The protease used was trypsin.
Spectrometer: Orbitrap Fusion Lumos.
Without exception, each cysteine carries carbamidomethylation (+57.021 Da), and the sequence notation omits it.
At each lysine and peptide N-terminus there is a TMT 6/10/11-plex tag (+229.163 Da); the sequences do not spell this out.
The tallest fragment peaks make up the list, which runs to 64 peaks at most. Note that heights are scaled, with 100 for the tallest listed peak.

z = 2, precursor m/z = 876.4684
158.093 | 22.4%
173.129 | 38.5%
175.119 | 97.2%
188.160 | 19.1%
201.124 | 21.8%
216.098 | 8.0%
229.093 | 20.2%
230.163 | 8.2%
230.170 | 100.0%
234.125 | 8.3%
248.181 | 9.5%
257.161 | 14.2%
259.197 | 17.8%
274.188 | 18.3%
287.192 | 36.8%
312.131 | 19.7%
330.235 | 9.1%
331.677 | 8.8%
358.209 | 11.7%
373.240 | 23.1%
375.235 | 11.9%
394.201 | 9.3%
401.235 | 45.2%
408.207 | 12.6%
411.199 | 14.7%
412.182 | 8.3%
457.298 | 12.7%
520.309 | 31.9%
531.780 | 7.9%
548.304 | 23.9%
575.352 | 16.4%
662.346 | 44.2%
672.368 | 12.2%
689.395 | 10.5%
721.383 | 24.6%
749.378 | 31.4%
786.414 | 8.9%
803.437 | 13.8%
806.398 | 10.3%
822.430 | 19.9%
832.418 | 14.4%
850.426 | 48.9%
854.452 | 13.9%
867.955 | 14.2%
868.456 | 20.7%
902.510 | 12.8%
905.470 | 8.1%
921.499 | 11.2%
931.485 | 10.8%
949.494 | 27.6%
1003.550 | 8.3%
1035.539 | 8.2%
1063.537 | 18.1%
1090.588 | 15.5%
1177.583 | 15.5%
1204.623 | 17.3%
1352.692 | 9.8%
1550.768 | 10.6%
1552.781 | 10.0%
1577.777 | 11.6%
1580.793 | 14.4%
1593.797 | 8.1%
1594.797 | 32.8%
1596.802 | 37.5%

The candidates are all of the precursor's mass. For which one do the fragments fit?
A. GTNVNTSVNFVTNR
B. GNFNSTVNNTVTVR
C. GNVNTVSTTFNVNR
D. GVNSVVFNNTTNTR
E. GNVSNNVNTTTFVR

(B)

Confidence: 0.99
Fragment matches:
mz,ion
175.119,y1 +R
274.188,y2 +V
375.235,y3 +T
575.352,y5 +TV
689.395,y6 +N
803.437,y7 +N
902.510,y8 +V
1003.550,y9 +T
1090.588,y10 +S
1204.623,y11 +N
287.192,b1 +G
401.235,b2 +N
548.304,b3 +F
662.346,b4 +N
749.378,b5 +S
850.426,b6 +T
949.494,b7 +V
1063.537,b8 +N
1177.583,b9 +N
158.093,y1-NH3
257.161,y2-NH3
358.209,y3-NH3
672.368,y6-NH3
786.414,y7-NH3
832.418,b6-H2O
931.485,b7-H2O
259.197,a1
373.240,a2
520.309,a3
721.383,a5
822.430,a6
921.499,a7
1035.539,a8
867.955,precursor-NH3 2+
173.129,int(TV-CO)
201.124,int(TV)
216.098,int(NT)
229.093,int(NN)
230.170,tag ion
868.456,precursor-NH3 2+ isotope